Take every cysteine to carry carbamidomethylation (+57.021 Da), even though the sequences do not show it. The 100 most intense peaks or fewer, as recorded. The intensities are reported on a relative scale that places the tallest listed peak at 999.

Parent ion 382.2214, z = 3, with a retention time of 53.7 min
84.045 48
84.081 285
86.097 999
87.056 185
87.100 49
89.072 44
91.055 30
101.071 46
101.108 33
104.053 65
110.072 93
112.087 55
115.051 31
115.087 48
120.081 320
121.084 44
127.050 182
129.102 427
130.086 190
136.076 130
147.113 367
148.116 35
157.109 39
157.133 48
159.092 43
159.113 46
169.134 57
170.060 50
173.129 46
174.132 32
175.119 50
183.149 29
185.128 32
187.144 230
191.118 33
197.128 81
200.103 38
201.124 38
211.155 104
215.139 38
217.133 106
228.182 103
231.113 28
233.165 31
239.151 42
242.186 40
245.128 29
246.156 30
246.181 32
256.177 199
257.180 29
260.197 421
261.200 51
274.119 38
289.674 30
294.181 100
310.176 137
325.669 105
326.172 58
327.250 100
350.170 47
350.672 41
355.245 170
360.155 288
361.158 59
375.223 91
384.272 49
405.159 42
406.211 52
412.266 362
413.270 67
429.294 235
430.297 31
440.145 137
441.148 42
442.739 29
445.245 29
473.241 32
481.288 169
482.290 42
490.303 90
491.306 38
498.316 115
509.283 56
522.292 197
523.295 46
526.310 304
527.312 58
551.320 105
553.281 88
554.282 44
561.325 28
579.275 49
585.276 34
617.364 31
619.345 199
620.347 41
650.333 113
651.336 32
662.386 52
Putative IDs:
1) RVVGNPFDLK | secure, 99%
Modified residues: none; Chemical formula: C52H85N15O14; Theoretical neutral mass: 1143.6400 Da; Mass error: +2.0 ppm; Explained intensity: 63%; Neutral mass: 1143.642 Da
Ion assignments: 84.08 [immonium K-17], 86.10 [immonium L/I], 87.06 [immonium N], 87.10 [immonium L/I isotope], 101.11 [immonium K], 112.09 [immonium R-17], 120.08 [b2-17^2+], 129.10 [y1-18], 130.09 [y1-17], 147.11 [y1], 148.12 [y1 isotope], 217.13 [int(PF-28)], 228.18 [a2], 239.15 [b2-17], 242.19 [y2-18], 245.13 [int(PF)], 256.18 [b2], 257.18 [b2 isotope], 260.20 [y2], 261.20 [y2 isotope], 310.18 [y5^2+], 327.25 [a3], 355.25 [b3], 360.16 [int(PFD)], 361.16 [int(PFD) isotope], 375.22 [y3], 384.27 [a4], 412.27 [b4], 413.27 [b4 isotope], 445.25 [y8^2+], 473.24 [int(PFDL)], 498.32 [a5], 509.28 [b5-17], 522.29 [y4], 523.30 [y4 isotope], 526.31 [b5], 527.31 [b5 isotope], 619.35 [y5], 620.35 [y5 isotope]

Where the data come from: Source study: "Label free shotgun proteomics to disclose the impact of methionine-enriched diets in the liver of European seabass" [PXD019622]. Sampled organism(s): Dicentrarchus labrax. European seabass juveniles were fed plant-based diets with four dietary methionine levels (0.77%, 1%, 1.36% and 1.66% w/w; 1% is the reference diet) for 85 days in triplicate tanks. Liver proteomes of three fish per tank (nine per diet) were compared by label-free shotgun proteomics to assess the hepatic response to methionine supplementation. Conditions of this sample: material: liver; time: 85 days of feeding. Digested with trypsin. Tandem mass spectra were obtained on Q Exactive.